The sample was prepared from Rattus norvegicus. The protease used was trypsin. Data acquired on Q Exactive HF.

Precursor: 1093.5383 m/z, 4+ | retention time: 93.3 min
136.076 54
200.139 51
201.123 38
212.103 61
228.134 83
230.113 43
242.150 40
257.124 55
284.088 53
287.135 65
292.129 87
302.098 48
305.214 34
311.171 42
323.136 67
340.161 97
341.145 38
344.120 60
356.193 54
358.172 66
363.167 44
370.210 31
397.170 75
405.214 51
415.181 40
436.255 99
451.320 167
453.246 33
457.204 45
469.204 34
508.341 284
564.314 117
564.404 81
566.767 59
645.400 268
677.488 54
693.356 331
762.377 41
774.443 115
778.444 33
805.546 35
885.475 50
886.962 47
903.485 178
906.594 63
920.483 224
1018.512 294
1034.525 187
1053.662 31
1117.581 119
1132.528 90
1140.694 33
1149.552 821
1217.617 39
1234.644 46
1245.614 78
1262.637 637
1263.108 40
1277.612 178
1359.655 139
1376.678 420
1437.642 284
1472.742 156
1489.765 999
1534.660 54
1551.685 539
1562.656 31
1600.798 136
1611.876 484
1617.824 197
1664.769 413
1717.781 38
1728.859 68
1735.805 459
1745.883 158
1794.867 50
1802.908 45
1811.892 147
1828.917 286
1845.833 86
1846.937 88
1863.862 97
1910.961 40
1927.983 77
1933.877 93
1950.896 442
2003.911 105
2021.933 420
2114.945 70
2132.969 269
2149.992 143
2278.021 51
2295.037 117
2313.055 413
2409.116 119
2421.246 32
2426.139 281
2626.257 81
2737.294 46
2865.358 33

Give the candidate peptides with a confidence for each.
{"(+304.21)-MQELNNDINLQQTVIYQASQALNC(+57.02)C(+57.02)VDEEHGK(+304.21)": "near certain, 99%"}

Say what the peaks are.
136.076 Imm-Y | 200.139 int(LN-CO) | 201.123 int(TV) | 212.103 int(QT-H2O) | 228.134 int(LN) | 230.113 int(QT) | 242.150 int(LQ) | 257.124 int(QQ) | 287.135 int(QAS) | 292.129 int(YQ) | 305.214 tag ion | 340.161 int(QQT-H2O) | 344.120 int(NND) | 356.193 int(NLQ) | 358.172 int(QQT) | 363.167 int(YQA) | 370.210 int(LQQ) | 405.214 int(IYQ) | 436.255 b1+ | 451.320 y1+ | 457.204 int(LNND) | 508.341 y2+ | 564.314 b2+ | 645.400 y3+ | 693.356 b3+ | 774.443 y4+ | 885.475 y5-H2O+ | 903.485 y5+ | 920.483 b5+ | 1018.512 y6+ | 1034.525 b6+ | 1117.581 y7+ | 1132.528 b7-NH3+ | 1149.552 b7+ | 1234.644 a8+ | 1245.614 b8-NH3+ | 1262.637 b8+ | 1263.108 y19++ | 1277.612 y8+ | 1359.655 b9-NH3+ | 1376.678 b9+ | 1437.642 y9+ | 1472.742 b10-NH3+ | 1489.765 b10+ | 1534.660 y10-NH3+ | 1551.685 y10+ | 1600.798 b11-NH3+ | 1617.824 b11+ | 1664.769 y11+ | 1717.781 y12-H2O+ | 1728.859 b12-NH3+ | 1735.805 y12+ | 1745.883 b12+ | 1828.917 b13-H2O+ | 1846.937 b13+ | 1863.862 y13+ | 1927.983 b14-H2O+ | 1933.877 y14-NH3+ | 1950.896 y14+ | 2003.911 y15-H2O+ | 2021.933 y15+ | 2132.969 y16-NH3+ | 2149.992 y16+ | 2295.037 y17-H2O+ | 2313.055 y17+ | 2409.116 y18-NH3+ | 2421.246 b18+ | 2426.139 y18+ | 2626.257 y20+ | 2737.294 y21-NH3+ | 2865.358 y22-NH3+

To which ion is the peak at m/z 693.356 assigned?
m/z 693.356 is b3+: the first 3 residues (MQE), charge 1+.

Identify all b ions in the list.
b1, b2, b3, b5, b6, b7, b8, b9, b10, b11, b12, b13 and b18.

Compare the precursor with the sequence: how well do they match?
theoretical_mz=1093.5379; error=+0.3 ppm.